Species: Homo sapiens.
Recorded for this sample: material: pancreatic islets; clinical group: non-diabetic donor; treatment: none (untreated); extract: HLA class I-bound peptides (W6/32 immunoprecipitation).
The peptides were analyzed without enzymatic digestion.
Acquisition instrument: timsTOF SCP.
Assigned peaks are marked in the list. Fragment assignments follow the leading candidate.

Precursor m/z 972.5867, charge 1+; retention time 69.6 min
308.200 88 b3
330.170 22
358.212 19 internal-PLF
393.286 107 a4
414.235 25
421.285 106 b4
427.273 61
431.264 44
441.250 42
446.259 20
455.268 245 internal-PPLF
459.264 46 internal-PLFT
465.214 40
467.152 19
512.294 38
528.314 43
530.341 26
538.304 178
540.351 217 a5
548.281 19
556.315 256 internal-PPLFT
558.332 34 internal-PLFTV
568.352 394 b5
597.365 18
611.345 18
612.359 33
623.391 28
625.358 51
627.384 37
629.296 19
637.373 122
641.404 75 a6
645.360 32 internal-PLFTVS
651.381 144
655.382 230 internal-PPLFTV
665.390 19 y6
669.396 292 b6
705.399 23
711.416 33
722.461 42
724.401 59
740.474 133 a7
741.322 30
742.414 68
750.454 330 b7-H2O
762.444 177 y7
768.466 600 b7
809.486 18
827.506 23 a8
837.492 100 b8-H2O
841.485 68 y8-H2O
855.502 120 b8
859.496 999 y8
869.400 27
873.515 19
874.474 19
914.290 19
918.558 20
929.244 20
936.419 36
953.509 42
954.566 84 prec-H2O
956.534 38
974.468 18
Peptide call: IPPLFTVSV - 0.99
Mods: none | Elemental formula: C48H77N9O12 | Monoisotopic mass: 971.5692 Da | Precursor error: +10.5 ppm | Cleavages seen: 8 of 8 | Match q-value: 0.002 | Protein: Translocon-associated protein subunit delta (SSR4, P51571) | Protein positions: 128-136 | Species: Homo sapiens | Observed mass: 971.579 Da